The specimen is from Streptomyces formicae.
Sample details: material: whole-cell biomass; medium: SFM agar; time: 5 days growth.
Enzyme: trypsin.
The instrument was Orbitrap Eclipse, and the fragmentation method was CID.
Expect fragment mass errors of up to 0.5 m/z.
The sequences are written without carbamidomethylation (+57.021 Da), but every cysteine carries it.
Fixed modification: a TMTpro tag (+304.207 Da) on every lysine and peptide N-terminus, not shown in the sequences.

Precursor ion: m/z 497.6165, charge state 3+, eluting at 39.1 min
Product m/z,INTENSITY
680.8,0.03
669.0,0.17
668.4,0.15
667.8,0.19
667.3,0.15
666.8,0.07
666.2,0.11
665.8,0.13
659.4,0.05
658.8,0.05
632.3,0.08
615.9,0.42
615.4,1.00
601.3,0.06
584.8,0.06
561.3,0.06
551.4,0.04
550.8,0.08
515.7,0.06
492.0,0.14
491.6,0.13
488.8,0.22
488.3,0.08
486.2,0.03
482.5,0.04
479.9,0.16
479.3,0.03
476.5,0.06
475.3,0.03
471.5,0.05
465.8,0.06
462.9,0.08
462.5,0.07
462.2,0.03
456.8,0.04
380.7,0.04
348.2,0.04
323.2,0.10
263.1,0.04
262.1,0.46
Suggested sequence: RNANVAGIESR, very high
Modifications: only the fixed ones; Cleavages seen: 5 of 10; Protein match: Transcriptional regulator, TetR family (KY5_5366, A0A291QFX1); Residues: 131-141; Organism: Streptomyces formicae
Annotation:
* 262.1 = y2
* 465.8 = b6^2
* 491.6 = prec-H2O^3
* 550.8 = b8^2
* 561.3 = y5
* 615.4 = b9^2
* 632.3 = y6
* 658.8 = b10^2